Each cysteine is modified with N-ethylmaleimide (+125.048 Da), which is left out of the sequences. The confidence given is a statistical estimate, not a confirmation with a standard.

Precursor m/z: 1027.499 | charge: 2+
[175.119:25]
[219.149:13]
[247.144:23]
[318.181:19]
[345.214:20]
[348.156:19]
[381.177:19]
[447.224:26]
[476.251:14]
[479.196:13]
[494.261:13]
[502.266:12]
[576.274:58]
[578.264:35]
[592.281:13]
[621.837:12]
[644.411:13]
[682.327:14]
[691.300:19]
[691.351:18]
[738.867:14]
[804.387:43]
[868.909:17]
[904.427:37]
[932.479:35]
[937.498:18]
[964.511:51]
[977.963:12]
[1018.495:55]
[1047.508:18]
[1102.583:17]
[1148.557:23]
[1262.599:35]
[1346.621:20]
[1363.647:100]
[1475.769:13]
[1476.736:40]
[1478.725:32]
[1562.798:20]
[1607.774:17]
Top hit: VFAEMITNTDKLDNASER
Match probability: 99%
PTMs: none; Formula: C86H140N24O32S; Backbone bonds with an ion: 14 of 17; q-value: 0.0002; Protein's organism: Drosophila melanogaster; Order not shown by the fragments: N14-E17
Matched peaks:
175.119 y1
219.149 a2
247.144 b2
318.181 b3
348.156 FAE internal
447.224 b4
479.196 FAEM internal
576.274 y5
578.264 b5
682.327 y12^2
691.300 y6
691.351 b6
738.867 y13^2
804.387 y7
868.909 y15^2
904.427 y16^2
932.479 y8
977.963 y17^2
1018.495 p-18^2
1047.508 y9
1148.557 y10
1262.599 y11
1346.621 y12-17
1363.647 y12
1476.736 y13
1478.725 b13
1607.774 y14

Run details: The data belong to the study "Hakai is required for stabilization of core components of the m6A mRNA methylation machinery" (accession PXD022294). Biological source: Drosophila melanogaster. Recorded for this sample: strain: S2R+; material: cells; silac mix: Hakai knockdown (heavy) vs lacZ control knockdown (light), forward. Enzymatic digestion was performed using trypsin. Recorded with HCD fragmentation (instrument: Q Exactive Plus).